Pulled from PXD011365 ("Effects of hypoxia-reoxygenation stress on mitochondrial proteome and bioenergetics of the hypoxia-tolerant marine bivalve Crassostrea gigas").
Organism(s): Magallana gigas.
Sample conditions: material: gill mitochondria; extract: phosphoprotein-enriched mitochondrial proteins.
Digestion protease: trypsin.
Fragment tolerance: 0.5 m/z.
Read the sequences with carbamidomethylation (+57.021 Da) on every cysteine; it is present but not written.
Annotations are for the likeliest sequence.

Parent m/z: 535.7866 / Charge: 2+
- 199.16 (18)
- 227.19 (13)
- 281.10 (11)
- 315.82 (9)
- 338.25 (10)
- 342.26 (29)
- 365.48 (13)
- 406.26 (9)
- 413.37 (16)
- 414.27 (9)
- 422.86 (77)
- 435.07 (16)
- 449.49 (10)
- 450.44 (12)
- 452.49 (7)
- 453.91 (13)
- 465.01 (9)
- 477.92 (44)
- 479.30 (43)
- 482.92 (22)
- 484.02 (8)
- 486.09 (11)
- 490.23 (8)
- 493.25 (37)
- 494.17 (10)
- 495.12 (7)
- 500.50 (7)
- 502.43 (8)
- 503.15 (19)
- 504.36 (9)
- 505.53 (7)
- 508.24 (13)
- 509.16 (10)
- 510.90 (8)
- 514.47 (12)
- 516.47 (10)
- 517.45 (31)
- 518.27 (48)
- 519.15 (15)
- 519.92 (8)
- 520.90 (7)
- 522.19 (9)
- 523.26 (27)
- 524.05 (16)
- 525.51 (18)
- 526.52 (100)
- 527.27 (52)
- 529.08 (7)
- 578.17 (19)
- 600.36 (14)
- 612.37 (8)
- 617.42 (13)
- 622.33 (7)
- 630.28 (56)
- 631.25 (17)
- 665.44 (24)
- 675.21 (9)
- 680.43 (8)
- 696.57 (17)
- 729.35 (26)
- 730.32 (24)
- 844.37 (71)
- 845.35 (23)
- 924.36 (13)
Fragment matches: 406.26 = y3; 493.25 = y4; 630.28 = y5; 315.82 = y5(2+); 729.35 = y6; 844.37 = y7; 422.86 = y7(2+); 479.30 = y8(2+); 227.19 = b2; 342.26 = b3; 665.44 = b6; 924.36 = b8; 612.37 = y5-H2O; 199.16 = a2; 526.52 = precursor-H2O(2+); 494.17 = y4 13C; 631.25 = y5 13C; 845.35 = y7 13C
Sequence: LLDVHSCVK (0.99)
Mods: only the fixed ones
Calculated monoisotopic mass: 1069.5590 Da
Error: -0.3 ppm
Share of listed intensity explained: 46%
Backbone bonds with an ion: 7 of 8
Neutral mass: 1069.559 Da